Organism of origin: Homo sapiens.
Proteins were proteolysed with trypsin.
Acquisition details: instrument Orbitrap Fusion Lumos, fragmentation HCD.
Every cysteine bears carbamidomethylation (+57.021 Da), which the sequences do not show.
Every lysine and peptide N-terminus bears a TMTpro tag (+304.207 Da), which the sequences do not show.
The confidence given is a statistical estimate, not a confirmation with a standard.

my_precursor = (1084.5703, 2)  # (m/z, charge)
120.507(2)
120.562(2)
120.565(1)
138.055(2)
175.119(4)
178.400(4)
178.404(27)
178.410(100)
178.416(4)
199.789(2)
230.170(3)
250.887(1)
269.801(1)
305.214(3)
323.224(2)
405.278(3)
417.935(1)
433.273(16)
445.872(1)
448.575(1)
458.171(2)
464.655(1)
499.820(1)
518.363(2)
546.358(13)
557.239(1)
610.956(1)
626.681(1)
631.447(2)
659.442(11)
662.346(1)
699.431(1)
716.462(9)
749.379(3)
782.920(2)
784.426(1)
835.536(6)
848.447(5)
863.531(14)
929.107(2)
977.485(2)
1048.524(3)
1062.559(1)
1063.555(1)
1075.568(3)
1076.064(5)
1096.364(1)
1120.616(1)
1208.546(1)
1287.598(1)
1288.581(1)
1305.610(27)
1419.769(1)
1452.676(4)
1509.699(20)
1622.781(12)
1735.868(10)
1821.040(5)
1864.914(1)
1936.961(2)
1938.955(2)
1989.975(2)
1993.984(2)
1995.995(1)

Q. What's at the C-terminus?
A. Arginine, i.e. R.

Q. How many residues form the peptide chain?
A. Length: 17 residues.

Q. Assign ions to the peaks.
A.
| m/z | ion |
|---|---|
| 175.12 | y1 +R |
| 662.35 | y6 |
| 749.38 | y7 +S |
| 848.45 | y8 +V |
| 977.49 | y9 +E |
| 1048.52 | y10 +A |
| 1305.61 | y12 +PC |
| 1452.68 | y13 +F |
| 1509.70 | y14 +G |
| 1622.78 | y15 +L |
| 1735.87 | y16 +L |
| 433.27 | b1 +Q |
| 546.36 | b2 +L |
| 659.44 | b3 +L |
| 716.46 | b4 +G |
| 863.53 | b5 +F |
| 1120.62 | b7 +PC |
| 1419.77 | b10 +AEV |
| 1287.60 | y12-H2O |
| 1288.58 | y12-NH3 |
| 699.43 | b4-NH3 |
| 405.28 | a1 |
| 518.36 | a2 |
| 631.45 | a3 |
| 835.54 | a5 |
| 1075.57 | parent-H2O++ |
| 1076.06 | parent-NH3++ |
| 458.17 | int(PCAE) |
| 557.24 | int(PCAEV) |
| 305.21 | intact tag |

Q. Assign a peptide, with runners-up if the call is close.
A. {"QLLGFPCAEVSGLSTER": 0.99}

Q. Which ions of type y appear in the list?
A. y1, y6, y7, y8, y9, y10, y12, y13, y14, y15 and y16.